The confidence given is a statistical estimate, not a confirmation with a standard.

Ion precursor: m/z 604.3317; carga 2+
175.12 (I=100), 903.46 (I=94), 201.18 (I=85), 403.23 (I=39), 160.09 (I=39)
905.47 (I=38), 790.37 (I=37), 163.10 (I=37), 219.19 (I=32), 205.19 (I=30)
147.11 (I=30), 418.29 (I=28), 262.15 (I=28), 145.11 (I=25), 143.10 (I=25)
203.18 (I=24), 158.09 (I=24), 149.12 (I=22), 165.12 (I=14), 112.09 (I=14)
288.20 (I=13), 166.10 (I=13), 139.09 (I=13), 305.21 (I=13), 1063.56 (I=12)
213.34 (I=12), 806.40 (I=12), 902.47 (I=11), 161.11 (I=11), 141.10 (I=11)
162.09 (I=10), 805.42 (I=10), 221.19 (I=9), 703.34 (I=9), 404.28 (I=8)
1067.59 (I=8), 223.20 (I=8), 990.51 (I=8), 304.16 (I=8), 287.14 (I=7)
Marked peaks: {"175.12": "y(1) +R", "304.16": "y(2) +E", "403.23": "y(3) +V", "703.34": "y(6) +GQD", "790.37": "y(7) +S", "418.29": "b(1) +(itraq8)-L", "805.42": "b(5)", "158.09": "y(1)-17", "287.14": "y(2)-17", "112.09": "imm. R-17"}
Ranked matches:
  (itraq8)-LSGQDVER, 0.98
Modifications: an iTRAQ 8-plex tag on the N-terminus
Molecular formula: C43[13C]7H86N15[15N]O18
Error: -1.9 ppm
Matched intensity: 28%
Measured neutral mass: 1206.649 Da

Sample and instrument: The sample comes from Acanthochromis polyacanthus. Conditions of this sample: material: whole brain; time: juvenile, 5 weeks old; extract: protein, tryptic peptides, SCX fractionated; mixed channels: control and elevated CO2 (short-term, long-term, inter-generational) for sensitive and tolerant parental phenotypes. Digestion enzyme: trypsin. Instrument: Q Exactive HF.